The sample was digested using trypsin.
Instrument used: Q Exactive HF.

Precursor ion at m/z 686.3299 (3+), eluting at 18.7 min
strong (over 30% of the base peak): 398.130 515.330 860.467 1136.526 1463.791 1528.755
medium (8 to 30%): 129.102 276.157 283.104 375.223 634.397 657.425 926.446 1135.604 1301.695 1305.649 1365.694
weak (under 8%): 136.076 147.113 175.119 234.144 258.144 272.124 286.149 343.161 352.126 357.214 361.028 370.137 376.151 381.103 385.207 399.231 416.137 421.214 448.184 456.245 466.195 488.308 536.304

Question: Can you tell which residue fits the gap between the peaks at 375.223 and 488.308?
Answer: Observed difference: 113.085. Matching residue: leucine or isoleucine (L/I). Residue mass: 113.084.

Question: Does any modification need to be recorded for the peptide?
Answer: Yes, the peptide bears oxidation on M9.

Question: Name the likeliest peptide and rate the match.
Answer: EGNDLYTEM[+15.9949]KESGVIVEK (confidence 99%)

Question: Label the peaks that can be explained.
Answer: y1-H2O = 129.102; Imm-Y = 136.076; y1 = 147.113; y2-H2O = 258.144; y2 = 276.157; b3-H2O = 283.104; internal NDL = 343.161; y3-H2O = 357.214; y3 = 375.223; b4-H2O = 398.130; b4 = 416.137; y4 = 488.308; y8 = 860.467; y10 = 1135.604; y12-CH4SO = 1301.695; y12 = 1365.694; y13 = 1528.755

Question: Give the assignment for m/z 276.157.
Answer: Ion: y2. m/z: 276.157. Corresponds to the last 2 residues (EK), charge 1+.

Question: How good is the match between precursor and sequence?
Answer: The calculated m/z equals 686.3296; accordingly, the error equals +0.4 ppm.